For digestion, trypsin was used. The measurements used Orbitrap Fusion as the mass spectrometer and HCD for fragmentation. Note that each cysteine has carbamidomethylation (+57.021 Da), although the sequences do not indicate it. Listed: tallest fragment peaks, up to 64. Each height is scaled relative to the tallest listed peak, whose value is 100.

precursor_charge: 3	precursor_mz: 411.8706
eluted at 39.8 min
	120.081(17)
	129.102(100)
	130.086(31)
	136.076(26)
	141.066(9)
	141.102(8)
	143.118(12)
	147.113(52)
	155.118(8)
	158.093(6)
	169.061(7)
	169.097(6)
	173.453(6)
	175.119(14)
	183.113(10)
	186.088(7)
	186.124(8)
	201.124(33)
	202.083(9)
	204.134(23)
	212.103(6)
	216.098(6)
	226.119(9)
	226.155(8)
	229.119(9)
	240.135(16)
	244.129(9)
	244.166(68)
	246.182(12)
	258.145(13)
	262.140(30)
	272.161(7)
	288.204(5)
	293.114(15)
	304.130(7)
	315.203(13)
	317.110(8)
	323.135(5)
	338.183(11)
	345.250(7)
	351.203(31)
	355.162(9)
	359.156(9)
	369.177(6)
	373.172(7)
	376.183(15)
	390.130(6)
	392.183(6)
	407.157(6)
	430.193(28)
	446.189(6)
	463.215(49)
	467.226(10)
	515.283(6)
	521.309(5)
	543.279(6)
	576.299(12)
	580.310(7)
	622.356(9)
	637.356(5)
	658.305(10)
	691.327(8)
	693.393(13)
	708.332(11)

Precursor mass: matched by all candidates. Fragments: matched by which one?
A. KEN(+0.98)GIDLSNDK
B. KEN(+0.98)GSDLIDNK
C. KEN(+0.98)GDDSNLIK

(A)
The counts of b and y ions that match are 11 for A, 5 for B and 5 for C.

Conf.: firm
What each peak is: y1 at 147.113; y2 at 262.140; y3 at 376.183; y4 at 463.215; y5 at 576.299; y6 at 691.327; b2 at 258.145; b3 at 373.172; b4 at 430.193; b5 at 543.279; b6 at 658.305; y1-18 at 129.102; y1-17 at 130.086; y2-18 at 244.129; y3-17 at 359.156; y4-17 at 446.189; b2-18 at 240.135; b3-18 at 355.162; a5 at 515.283; int(SND) at 317.110